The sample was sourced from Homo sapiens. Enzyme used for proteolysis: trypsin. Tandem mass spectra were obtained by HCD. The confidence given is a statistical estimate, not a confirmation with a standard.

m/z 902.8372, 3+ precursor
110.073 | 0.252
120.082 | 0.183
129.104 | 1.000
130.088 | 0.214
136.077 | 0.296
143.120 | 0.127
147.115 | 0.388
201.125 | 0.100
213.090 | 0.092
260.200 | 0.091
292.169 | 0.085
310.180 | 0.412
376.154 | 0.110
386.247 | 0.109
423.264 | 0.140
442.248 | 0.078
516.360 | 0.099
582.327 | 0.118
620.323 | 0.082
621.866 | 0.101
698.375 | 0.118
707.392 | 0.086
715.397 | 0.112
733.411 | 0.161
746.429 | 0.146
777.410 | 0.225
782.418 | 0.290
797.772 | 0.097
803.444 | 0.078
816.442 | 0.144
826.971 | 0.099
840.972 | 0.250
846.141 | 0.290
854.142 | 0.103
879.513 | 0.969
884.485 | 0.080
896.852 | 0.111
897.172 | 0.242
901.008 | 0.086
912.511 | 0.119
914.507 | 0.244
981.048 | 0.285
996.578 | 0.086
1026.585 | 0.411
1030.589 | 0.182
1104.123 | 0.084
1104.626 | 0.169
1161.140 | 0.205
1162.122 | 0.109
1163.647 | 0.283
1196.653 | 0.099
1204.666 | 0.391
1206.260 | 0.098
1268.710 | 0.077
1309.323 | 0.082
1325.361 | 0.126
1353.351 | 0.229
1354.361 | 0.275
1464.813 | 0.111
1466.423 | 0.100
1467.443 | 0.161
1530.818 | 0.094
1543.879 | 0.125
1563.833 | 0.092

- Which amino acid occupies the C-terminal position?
  It is lysine (K).

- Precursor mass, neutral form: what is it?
  2705.490 Da, which is the difference m/z − 1.00728 multiplied by 3.

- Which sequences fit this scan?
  {"GLKSNFVHLFVSTLHFPHEQKIK": 0.99}

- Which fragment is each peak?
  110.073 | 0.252 [immonium H]
120.082 | 0.183 [immonium F]
129.104 | 1.000 [y1-18]
130.088 | 0.214 [y1-17]
136.077 | 0.296 [?]
143.120 | 0.127 [a2]
147.115 | 0.388 [y1]
201.125 | 0.100 [?]
213.090 | 0.092 [?]
260.200 | 0.091 [y2]
292.169 | 0.085 [?]
310.180 | 0.412 [?]
376.154 | 0.110 [?]
386.247 | 0.109 [b4]
423.264 | 0.140 [?]
442.248 | 0.078 [b8^2]
516.360 | 0.099 [y4]
582.327 | 0.118 [y9^2]
620.323 | 0.082 [int. PHEQK]
621.866 | 0.101 [b11^2]
698.375 | 0.118 [?]
707.392 | 0.086 [b13-17^2]
715.397 | 0.112 [?]
733.411 | 0.161 [int. PHEQKI]
746.429 | 0.146 [b7]
777.410 | 0.225 [?]
782.418 | 0.290 [?]
797.772 | 0.097 [?]
803.444 | 0.078 [y20^3]
816.442 | 0.144 [?]
826.971 | 0.099 [?]
840.972 | 0.250 [b15^2]
846.141 | 0.290 [y21^3]
854.142 | 0.103 [?]
879.513 | 0.969 [y7]
884.485 | 0.080 [?]
896.852 | 0.111 [parent-18^3]
897.172 | 0.242 [parent-17^3]
901.008 | 0.086 [?]
912.511 | 0.119 [y15^2]
914.507 | 0.244 [b16^2]
981.048 | 0.285 [y16^2]
996.578 | 0.086 [b9]
1026.585 | 0.411 [y8]
1030.589 | 0.182 [y17^2]
1104.123 | 0.084 [y18^2]
1104.626 | 0.169 [y18^2 13C]
1161.140 | 0.205 [y19^2]
1162.122 | 0.109 [?]
1163.647 | 0.283 [y9]
1196.653 | 0.099 [?]
1204.666 | 0.391 [y20^2]
1206.260 | 0.098 [?]
1268.710 | 0.077 [y21^2]
1309.323 | 0.082 [?]
1325.361 | 0.126 [?]
1353.351 | 0.229 [?]
1354.361 | 0.275 [?]
1464.813 | 0.111 [y12]
1466.423 | 0.100 [?]
1467.443 | 0.161 [?]
1530.818 | 0.094 [?]
1543.879 | 0.125 [b14]
1563.833 | 0.092 [?]